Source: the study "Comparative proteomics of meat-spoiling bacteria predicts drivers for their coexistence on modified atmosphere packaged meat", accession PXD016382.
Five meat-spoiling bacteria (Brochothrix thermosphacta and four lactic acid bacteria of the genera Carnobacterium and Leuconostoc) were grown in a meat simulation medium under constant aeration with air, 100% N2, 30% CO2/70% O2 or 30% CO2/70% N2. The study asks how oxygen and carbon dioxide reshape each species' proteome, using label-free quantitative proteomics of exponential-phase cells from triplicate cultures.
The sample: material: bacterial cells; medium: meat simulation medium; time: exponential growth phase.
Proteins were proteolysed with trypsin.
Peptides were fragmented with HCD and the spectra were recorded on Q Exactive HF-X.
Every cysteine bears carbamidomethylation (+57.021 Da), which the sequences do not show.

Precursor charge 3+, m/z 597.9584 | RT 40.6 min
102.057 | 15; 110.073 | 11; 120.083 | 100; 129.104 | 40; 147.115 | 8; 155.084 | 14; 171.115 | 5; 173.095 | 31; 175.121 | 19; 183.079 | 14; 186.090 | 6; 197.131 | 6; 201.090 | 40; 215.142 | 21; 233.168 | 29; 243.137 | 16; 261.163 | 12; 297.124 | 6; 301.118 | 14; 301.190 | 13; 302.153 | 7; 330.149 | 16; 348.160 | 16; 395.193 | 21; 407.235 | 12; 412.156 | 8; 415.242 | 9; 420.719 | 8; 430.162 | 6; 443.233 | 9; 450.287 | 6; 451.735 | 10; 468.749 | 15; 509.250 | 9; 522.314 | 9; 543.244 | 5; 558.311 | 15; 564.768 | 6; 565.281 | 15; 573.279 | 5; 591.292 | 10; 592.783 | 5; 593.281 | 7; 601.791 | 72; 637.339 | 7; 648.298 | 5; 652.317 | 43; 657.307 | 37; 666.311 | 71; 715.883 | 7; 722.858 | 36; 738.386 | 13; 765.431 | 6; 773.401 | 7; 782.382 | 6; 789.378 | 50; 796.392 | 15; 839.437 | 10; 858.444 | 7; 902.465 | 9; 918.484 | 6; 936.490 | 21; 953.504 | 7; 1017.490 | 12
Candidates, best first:
1. EAFLEGQDIHSSTAMR | high
Modified residues: none | Formula: C75H118N22O27S | Bond coverage: 11 of 15 | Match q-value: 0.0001
Ions assigned:
102.057 | 15 [a1]; 110.073 | 11 [imm. H]; 120.083 | 100 [imm. F]; 129.104 | 40 [?]; 147.115 | 8 [?]; 155.084 | 14 [?]; 171.115 | 5 [?]; 173.095 | 31 [a2]; 175.121 | 19 [y1]; 183.079 | 14 [b2-H2O]; 186.090 | 6 [int. GQ]; 197.131 | 6 [?]; 201.090 | 40 [b2]; 215.142 | 21 [int. LE-CO]; 233.168 | 29 [int. FL-CO]; 243.137 | 16 [int. LE]; 261.163 | 12 [int. FL]; 297.124 | 6 [?]; 301.118 | 14 [int. GQD]; 301.190 | 13 [?]; 302.153 | 7 [?]; 330.149 | 16 [b3-H2O]; 348.160 | 16 [b3]; 395.193 | 21 [y7^2]; 407.235 | 12 [?]; 412.156 | 8 [?]; 415.242 | 9 [?]; 420.719 | 8 [?]; 430.162 | 6 [int. EGQD]; 443.233 | 9 [b4-H2O]; 450.287 | 6 [?]; 451.735 | 10 [y8^2]; 468.749 | 15 [?]; 509.250 | 9 [y9^2]; 522.314 | 9 [?]; 543.244 | 5 [?]; 558.311 | 15 [?]; 564.768 | 6 [y10-NH3^2]; 565.281 | 15 [y5]; 573.279 | 5 [y10^2]; 591.292 | 10 [?]; 592.783 | 5 [y11-H2O^2]; 593.281 | 7 [y11-NH3^2]; 601.791 | 72 [y11^2]; 637.339 | 7 [?]; 648.298 | 5 [?]; 652.317 | 43 [y6]; 657.307 | 37 [y12-H2O^2]; 666.311 | 71 [y12^2]; 715.883 | 7 [?]; 722.858 | 36 [y13^2]; 738.386 | 13 [?]; 765.431 | 6 [?]; 773.401 | 7 [?]; 782.382 | 6 [?]; 789.378 | 50 [y7]; 796.392 | 15 [y14^2]; 839.437 | 10 [?]; 858.444 | 7 [?]; 902.465 | 9 [y8]; 918.484 | 6 [?]; 936.490 | 21 [?]; 953.504 | 7 [?]; 1017.490 | 12 [y9]